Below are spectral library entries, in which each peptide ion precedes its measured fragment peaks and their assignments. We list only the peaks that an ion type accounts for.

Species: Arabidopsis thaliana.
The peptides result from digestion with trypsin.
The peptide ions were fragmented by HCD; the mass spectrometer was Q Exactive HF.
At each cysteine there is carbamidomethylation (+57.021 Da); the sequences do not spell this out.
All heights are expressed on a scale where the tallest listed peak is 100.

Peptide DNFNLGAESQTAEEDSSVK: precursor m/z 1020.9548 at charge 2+
120.08 17 immonium F
147.11 6 y1
228.13 6 internal-NL
230.08 75 b2
262.12 41 internal-NF
285.15 5 internal-NLG
377.15 24 b3
420.24 10 y4
474.16 25 b4-NH3
491.19 42 b4
535.27 19 y5
587.24 10 b5-NH3
604.27 64 b5
644.27 7 b6-NH3
661.30 7 b6
664.32 18 y6
715.30 10 b7-NH3
793.36 22 y7
864.39 16 y8
965.44 29 y9
1093.50 9 y10
1180.54 47 y11
1309.57 46 y12
1380.62 23 y13
1419.61 8 y14-H2O
1437.64 100 y14
1550.70 19 y15
1664.75 6 y16
Reliability: 99%

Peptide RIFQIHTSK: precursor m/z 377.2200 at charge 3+
110.07 100 immonium H
120.08 53 immonium F
129.10 51 y1-H2O
270.19 19 b2
335.19 20 y3
417.26 22 b3
454.24 14 y4-H2O
472.25 26 y4
545.32 60 b4
630.41 19 a5
658.40 19 b5
Reliability: 99%

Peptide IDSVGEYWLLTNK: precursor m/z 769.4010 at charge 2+
129.10 17 y1-H2O
130.09 5 y1-NH3
136.08 21 immonium Y
147.11 14 y1
159.11 31 internal-SV-CO
169.10 6 internal-SV-H2O
187.07 5 internal-GE
187.11 11 internal-SV
201.12 28 a2
203.07 6 internal-DS
229.12 73 b2
244.13 8 y2-NH3
261.16 23 y2
286.14 5 internal-VGE
298.14 62 b3-H2O
316.15 58 b3
359.16 6 internal-DSVG
362.20 52 y3
373.17 5 internal-SVGE
397.21 18 b4-H2O
463.23 7 internal-YWL
475.29 41 y4
536.22 6 internal-GEYW
588.37 27 y5
774.45 28 y6
937.52 32 y7
950.42 4 b8
1045.49 7 b9-H2O
1066.56 15 y8
1105.57 5 y9-H2O
1123.58 100 y9
1222.64 12 y10
1309.68 22 y11
1424.70 15 y12
Reliability: 99%